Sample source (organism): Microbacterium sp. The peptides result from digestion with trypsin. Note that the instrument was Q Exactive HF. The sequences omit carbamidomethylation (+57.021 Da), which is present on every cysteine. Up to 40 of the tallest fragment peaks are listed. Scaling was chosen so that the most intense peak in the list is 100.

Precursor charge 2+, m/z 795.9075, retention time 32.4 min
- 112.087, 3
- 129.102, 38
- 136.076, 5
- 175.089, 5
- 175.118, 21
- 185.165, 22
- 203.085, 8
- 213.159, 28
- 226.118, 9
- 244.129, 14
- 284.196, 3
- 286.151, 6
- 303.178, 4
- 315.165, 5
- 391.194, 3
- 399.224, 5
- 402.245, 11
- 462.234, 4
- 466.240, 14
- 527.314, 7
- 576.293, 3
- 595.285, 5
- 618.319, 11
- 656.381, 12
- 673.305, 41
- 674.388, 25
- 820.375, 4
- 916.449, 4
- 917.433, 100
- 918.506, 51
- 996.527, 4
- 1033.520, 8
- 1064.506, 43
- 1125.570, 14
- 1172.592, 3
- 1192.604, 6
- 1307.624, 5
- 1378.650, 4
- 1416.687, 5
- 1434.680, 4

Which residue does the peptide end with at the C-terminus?
Arginine [R].

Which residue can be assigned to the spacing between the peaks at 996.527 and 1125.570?
With a residue mass of 129.043, glutamate (E) matches the gap of 129.043.

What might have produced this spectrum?
AMAQRDPLIEYQR
P(correct): 99%

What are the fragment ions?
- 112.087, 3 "immonium R-NH3"
- 129.102, 38 "?"
- 136.076, 5 "immonium Y"
- 175.089, 5 "a2+"
- 175.118, 21 "y1+"
- 185.165, 22 "?"
- 203.085, 8 "b2+"
- 213.159, 28 "?"
- 226.118, 9 "?"
- 244.129, 14 "?"
- 284.196, 3 "?"
- 286.151, 6 "y2-NH3+"
- 303.178, 4 "y2+"
- 315.165, 5 "?"
- 391.194, 3 "?"
- 399.224, 5 "?"
- 402.245, 11 "?"
- 462.234, 4 "?"
- 466.240, 14 "y3+"
- 527.314, 7 "?"
- 576.293, 3 "?"
- 595.285, 5 "y4+"
- 618.319, 11 "?"
- 656.381, 12 "?"
- 673.305, 41 "b6+"
- 674.388, 25 "?"
- 820.375, 4 "?"
- 916.449, 4 "?"
- 917.433, 100 "?"
- 918.506, 51 "y7+"
- 996.527, 4 "b9+"
- 1033.520, 8 "y8+"
- 1064.506, 43 "?"
- 1125.570, 14 "b10+"
- 1172.592, 3 "y9-NH3+"
- 1192.604, 6 "?"
- 1307.624, 5 "?"
- 1378.650, 4 "?"
- 1416.687, 5 "b12+"
- 1434.680, 4 "?"

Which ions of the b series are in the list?
b2, b6, b9, b10 and b12.

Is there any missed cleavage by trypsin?
1, namely after R5.